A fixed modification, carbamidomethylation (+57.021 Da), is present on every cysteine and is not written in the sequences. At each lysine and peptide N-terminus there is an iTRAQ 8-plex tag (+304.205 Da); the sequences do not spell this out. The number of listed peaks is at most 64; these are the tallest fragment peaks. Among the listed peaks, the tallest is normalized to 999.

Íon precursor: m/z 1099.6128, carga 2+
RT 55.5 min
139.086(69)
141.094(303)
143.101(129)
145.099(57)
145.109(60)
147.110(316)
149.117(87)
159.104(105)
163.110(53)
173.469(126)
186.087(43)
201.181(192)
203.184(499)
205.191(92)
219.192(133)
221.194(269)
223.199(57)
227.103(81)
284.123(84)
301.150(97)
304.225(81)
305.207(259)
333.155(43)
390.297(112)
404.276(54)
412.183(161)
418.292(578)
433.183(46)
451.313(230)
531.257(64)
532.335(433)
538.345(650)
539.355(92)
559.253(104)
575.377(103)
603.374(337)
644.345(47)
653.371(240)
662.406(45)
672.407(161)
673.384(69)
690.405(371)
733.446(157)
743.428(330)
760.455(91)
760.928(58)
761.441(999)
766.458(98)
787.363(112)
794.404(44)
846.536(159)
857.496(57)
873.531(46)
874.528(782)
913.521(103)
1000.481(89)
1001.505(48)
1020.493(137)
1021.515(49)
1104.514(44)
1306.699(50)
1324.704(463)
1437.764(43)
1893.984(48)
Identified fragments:
  451.313 y1 +K
  538.345 y2 +S
  653.371 y3 +D
  766.458 y4 +I
  913.521 y5 +F
  1324.704 y9
  1437.764 y10 +I
  418.292 b1 +L
  532.335 b2 +N
  603.374 b3 +A
  690.405 b4 +S
  761.441 b5 +A
  874.528 b6 +I
  1306.699 y9-18
  672.407 b4-18
  673.384 b4-17
  743.428 b5-18
  857.496 b6-17
  390.297 a1
  575.377 a3
  662.406 a4
  733.446 a5
  186.087 internal-NA
  227.103 internal-PE
  284.123 internal-PEG
  333.155 internal-GQF
  412.183 internal-PEGQ
Putative peptide: LNASAIPEGQFIDSK
Confidence: firm, 99%
Lower-ranked matches: none
Mods: only the fixed ones; Elemental formula: C84[13C]14H160N24[15N]2O30; Cleavages seen: 11 of 14; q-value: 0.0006; Stretches of unproven order: P7-Q10

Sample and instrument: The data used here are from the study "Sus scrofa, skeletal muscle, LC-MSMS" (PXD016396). The sample was prepared from Sus scrofa domesticus. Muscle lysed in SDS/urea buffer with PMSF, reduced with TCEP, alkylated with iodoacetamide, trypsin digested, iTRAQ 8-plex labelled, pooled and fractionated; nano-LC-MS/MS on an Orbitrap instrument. Sample details: run type: fraction series; strain: Duroc x Landrace x Large White crossbred; material: longissimus dorsi skeletal muscle; multiplexed diets: control (1.31% lysine), lysine deficiency (0.83% lysine), lysine rescue, pooled reference; fraction: 14. Cleavage enzyme: trypsin. Acquisition details: instrument Orbitrap Fusion, fragmentation HCD.